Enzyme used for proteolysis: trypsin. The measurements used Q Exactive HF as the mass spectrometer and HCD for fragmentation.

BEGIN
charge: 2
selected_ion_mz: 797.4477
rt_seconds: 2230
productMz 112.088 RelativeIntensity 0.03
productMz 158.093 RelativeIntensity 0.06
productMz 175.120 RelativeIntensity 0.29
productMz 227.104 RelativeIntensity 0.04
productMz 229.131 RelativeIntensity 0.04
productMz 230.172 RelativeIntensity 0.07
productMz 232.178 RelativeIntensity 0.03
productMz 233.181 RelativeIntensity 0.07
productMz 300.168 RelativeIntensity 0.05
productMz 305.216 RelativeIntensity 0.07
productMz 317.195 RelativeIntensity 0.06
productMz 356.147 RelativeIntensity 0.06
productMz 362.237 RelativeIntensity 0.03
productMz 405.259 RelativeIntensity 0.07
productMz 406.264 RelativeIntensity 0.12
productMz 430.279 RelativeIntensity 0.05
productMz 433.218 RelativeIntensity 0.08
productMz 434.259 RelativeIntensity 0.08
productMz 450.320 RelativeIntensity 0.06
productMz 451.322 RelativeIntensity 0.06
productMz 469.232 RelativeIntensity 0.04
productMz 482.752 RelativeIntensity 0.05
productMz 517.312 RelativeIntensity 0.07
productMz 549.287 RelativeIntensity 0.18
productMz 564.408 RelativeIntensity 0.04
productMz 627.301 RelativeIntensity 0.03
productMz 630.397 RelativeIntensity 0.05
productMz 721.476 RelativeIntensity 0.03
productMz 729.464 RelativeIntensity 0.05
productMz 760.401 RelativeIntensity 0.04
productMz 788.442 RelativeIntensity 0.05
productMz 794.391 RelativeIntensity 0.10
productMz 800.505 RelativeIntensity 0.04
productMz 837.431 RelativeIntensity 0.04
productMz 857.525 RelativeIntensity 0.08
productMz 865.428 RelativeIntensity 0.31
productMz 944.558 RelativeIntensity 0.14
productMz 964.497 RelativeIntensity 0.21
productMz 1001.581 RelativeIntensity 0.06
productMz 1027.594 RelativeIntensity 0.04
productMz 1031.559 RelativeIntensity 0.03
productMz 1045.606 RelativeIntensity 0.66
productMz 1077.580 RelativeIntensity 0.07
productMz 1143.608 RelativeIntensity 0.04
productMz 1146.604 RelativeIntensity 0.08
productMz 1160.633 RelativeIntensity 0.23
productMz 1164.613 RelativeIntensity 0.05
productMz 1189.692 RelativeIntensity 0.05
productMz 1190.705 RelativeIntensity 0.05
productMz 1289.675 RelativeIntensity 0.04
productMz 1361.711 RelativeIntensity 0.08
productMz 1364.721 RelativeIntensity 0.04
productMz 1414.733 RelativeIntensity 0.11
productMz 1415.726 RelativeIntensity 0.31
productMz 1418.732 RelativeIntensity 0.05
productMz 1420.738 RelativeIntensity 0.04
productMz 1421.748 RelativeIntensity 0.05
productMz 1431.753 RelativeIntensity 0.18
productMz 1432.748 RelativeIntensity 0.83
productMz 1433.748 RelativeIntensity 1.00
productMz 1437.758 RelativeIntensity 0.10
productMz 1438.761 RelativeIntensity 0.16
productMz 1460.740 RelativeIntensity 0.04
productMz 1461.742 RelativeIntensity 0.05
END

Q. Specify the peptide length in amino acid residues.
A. It contains 13 residues.

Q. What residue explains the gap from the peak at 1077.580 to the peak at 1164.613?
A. That is a gap of 87.033, so it matches serine (S) (residue mass 87.032).

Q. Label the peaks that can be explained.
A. Imm-R-NH3 at 112.088 | y1-NH3 at 158.093 | y1 at 175.120 | y2-NH3 at 229.131 | y3-NH3 at 300.168 | whole tag at 305.216 | y3 at 317.195 | a1 at 406.264 | y4 at 430.279 | b1 at 434.259 | y5 at 517.312 | b2 at 549.287 | y6 at 630.397 | y7 at 729.464 | p-H2O²⁺ at 788.442 | b5 at 794.391 | y8 at 800.505 | a6 at 837.431 | y9 at 857.525 | b6 at 865.428 | y10 at 944.558 | b7 at 964.497 | y11-H2O at 1027.594 | y11 at 1045.606 | b8 at 1077.580 | y12-NH3 at 1143.608 | b9-H2O at 1146.604 | y12 at 1160.633 | b9 at 1164.613

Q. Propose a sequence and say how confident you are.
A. (tmtpro)-EDTSGAVLSLAAR, probability 99%

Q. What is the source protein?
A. Nidogen-2 (Nid2, O88322), residues 126 to 138; it is shared, with other genes numbering 1.

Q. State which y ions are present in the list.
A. y1, y3, y4, y5, y6, y7, y8, y9, y10, y11 and y12.

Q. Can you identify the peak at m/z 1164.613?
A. At m/z 1164.613 the ion is b9, which denotes the first 9 residues (EDTSGAVLS), charge 1+.

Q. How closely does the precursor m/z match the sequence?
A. That is an error of +7.2 ppm, since the calculated m/z is 797.4420.